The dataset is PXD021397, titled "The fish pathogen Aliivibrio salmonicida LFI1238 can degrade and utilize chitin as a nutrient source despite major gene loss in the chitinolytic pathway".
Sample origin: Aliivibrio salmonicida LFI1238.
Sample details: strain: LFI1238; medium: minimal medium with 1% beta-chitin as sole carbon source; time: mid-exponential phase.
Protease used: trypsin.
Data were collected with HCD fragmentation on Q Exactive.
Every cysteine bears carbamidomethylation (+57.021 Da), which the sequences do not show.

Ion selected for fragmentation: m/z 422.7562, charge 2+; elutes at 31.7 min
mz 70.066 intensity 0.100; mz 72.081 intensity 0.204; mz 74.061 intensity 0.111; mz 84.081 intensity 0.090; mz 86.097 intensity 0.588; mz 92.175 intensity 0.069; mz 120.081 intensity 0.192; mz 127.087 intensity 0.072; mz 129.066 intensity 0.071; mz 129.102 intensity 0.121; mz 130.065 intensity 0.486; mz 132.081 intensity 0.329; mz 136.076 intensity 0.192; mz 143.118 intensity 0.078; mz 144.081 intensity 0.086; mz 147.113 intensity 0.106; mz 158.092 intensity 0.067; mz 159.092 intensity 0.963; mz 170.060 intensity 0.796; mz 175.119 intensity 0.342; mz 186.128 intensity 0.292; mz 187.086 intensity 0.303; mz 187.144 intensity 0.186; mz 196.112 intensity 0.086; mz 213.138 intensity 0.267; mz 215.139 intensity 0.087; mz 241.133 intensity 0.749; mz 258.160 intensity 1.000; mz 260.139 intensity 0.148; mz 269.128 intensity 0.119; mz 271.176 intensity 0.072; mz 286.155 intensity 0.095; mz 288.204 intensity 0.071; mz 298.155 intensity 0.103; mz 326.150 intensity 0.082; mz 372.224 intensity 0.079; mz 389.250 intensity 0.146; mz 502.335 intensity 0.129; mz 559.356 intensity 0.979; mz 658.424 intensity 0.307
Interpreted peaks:
a2: 258.16
y5: 559.36
imm. W: 159.09
imm. L/I: 86.10
y1: 175.12
y6: 658.42
imm. V: 72.08
internal-IT-CO: 187.14
y3: 389.25
y4: 502.34
imm. T: 74.06
b2: 286.16
internal-IT: 215.14
y3-NH3: 372.22
y2-NH3: 271.18
y2: 288.20
y1-NH3: 158.09
Best hit: WVGITIR
Confidence in the match: 0.99
Calculated monoisotopic mass: 843.4967 Da
Error: +1.4 ppm
Share of listed intensity explained: 52%
Bond coverage: 6 of 6
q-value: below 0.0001
Protein's organism: Aliivibrio salmonicida
Measured neutral mass: 843.498 Da
Stretches of unproven order: none